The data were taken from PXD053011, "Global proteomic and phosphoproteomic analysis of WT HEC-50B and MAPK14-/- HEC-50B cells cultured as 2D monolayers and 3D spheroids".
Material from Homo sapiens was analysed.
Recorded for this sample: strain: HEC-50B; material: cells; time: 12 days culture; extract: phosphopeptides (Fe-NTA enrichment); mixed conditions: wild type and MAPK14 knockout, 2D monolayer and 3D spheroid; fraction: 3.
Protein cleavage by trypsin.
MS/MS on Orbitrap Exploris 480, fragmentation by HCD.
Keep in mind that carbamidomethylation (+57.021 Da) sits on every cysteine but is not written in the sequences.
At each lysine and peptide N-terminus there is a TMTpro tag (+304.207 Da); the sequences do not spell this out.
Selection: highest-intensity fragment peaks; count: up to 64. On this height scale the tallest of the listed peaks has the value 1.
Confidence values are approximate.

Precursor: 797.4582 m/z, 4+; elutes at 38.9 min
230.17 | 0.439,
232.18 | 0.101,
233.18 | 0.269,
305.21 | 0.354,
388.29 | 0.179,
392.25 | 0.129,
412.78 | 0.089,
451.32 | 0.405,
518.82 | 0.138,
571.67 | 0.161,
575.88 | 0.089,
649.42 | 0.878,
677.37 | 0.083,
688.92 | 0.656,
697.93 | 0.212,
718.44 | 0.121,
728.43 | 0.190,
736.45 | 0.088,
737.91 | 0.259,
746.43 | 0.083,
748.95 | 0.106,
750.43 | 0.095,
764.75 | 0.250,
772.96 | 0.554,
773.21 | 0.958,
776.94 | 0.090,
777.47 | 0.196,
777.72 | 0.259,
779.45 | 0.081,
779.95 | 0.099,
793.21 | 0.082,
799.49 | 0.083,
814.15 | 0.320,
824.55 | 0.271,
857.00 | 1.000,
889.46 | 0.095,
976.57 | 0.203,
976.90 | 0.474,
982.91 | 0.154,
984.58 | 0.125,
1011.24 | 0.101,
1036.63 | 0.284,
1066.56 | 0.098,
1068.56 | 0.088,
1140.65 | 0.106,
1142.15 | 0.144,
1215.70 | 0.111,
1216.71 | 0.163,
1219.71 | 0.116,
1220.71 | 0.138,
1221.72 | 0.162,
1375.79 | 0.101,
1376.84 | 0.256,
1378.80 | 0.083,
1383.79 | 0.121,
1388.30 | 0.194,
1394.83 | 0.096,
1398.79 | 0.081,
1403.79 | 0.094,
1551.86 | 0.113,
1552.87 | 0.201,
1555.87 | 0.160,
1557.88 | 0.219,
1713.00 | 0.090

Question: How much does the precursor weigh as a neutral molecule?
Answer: With 1.00728 as the proton mass, (m/z − 1.00728) × 4 = 3185.804 Da.

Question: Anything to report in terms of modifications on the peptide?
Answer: Yes. Present: phosphorylation on S11.

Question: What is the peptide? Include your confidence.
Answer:
1. SKPDEKDPEKS[+79.9663]PTK - 99%

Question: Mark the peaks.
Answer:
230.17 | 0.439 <unassigned>,
232.18 | 0.101 <unassigned>,
233.18 | 0.269 <unassigned>,
305.21 | 0.354 <intact tag>,
388.29 | 0.179 <unassigned>,
392.25 | 0.129 <b1>,
412.78 | 0.089 <b2^2+>,
451.32 | 0.405 <y1>,
518.82 | 0.138 <b4^2+>,
571.67 | 0.161 <b7^3+>,
575.88 | 0.089 <y5-H3PO4^2+>,
649.42 | 0.878 <y3>,
677.37 | 0.083 <int(DEK)>,
688.92 | 0.656 <y7-H3PO4^2+>,
697.93 | 0.212 <unassigned>,
718.44 | 0.121 <y4-H3PO4>,
728.43 | 0.190 <unassigned>,
736.45 | 0.088 <unassigned>,
737.91 | 0.259 <y7^2+>,
746.43 | 0.083 <y8-H3PO4^2+>,
748.95 | 0.106 <unassigned>,
750.43 | 0.095 <unassigned>,
764.75 | 0.250 <unassigned>,
772.96 | 0.554 <prec-H3PO4^4+>,
773.21 | 0.958 <prec-H3PO4^4+ M+1>,
776.94 | 0.090 <unassigned>,
777.47 | 0.196 <unassigned>,
777.72 | 0.259 <unassigned>,
779.45 | 0.081 <unassigned>,
779.95 | 0.099 <unassigned>,
793.21 | 0.082 <prec-NH3^4+>,
799.49 | 0.083 <b6^2+>,
814.15 | 0.320 <unassigned>,
824.55 | 0.271 <b2>,
857.00 | 1.000 <b7^2+>,
889.46 | 0.095 <int(PDEKD)>,
976.57 | 0.203 <unassigned>,
976.90 | 0.474 <unassigned>,
982.91 | 0.154 <unassigned>,
984.58 | 0.125 <unassigned>,
1011.24 | 0.101 <unassigned>,
1036.63 | 0.284 <b4>,
1066.56 | 0.098 <unassigned>,
1068.56 | 0.088 <unassigned>,
1140.65 | 0.106 <unassigned>,
1142.15 | 0.144 <unassigned>,
1215.70 | 0.111 <unassigned>,
1216.71 | 0.163 <unassigned>,
1219.71 | 0.116 <unassigned>,
1220.71 | 0.138 <b11-H3PO4^2+>,
1221.72 | 0.162 <unassigned>,
1375.79 | 0.101 <unassigned>,
1376.84 | 0.256 <y7-H3PO4>,
1378.80 | 0.083 <unassigned>,
1383.79 | 0.121 <unassigned>,
1388.30 | 0.194 <unassigned>,
1394.83 | 0.096 <unassigned>,
1398.79 | 0.081 <unassigned>,
1403.79 | 0.094 <unassigned>,
1551.86 | 0.113 <unassigned>,
1552.87 | 0.201 <unassigned>,
1555.87 | 0.160 <unassigned>,
1557.88 | 0.219 <unassigned>,
1713.00 | 0.090 <b7>

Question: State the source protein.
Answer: Probable E3 ubiquitin-protein ligase HECTD4 (HECTD4, Q9Y4D8), residues 3385 to 3398.

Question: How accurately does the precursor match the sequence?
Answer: m/z calculated: 797.4577. Resulting error: +0.7 ppm.